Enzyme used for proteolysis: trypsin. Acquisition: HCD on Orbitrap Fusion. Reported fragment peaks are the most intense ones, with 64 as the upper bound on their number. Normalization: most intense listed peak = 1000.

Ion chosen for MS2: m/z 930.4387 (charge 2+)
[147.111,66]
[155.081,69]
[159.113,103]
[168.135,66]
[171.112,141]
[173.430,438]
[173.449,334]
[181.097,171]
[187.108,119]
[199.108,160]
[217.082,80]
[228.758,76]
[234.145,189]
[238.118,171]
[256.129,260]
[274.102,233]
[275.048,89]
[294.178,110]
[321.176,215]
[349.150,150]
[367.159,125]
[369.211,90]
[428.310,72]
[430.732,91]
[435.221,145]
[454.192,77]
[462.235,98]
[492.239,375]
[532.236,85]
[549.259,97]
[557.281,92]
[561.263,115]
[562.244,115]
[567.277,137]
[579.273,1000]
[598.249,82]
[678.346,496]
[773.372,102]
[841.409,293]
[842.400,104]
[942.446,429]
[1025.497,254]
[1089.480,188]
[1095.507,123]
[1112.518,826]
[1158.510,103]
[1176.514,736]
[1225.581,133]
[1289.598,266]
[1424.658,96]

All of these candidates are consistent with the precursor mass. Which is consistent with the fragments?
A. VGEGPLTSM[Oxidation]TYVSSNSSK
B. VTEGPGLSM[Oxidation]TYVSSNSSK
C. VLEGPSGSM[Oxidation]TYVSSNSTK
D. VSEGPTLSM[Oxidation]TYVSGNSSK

It is D, VSEGPTLSM[Oxidation]TYVSGNSSK. b and y ions matched: 4 for A, 4 for B, 1 for C and 13 for D.

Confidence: very strong, 99%
Annotation: 147.111 = y1, 234.145 = y2, 321.176 = y3, 435.221 = y4, 492.239 = y5, 579.273 = y6, 678.346 = y7, 841.409 = y8, 942.446 = y9, 1089.480 = y10, 1176.514 = y11, 1289.598 = y12, 187.108 = b2, 561.263 = y6-18, 562.244 = y6-17, 1112.518 = y11-64, 1158.510 = y11-18, 159.113 = a2, 155.081 = int(GP), 171.112 = int(PT-28), 181.097 = int(PT-18), 199.108 = int(PT), 217.082 = int(SE), 238.118 = int(GPT-18), 256.129 = int(GPT), 274.102 = int(SEG), 369.211 = int(GPTL)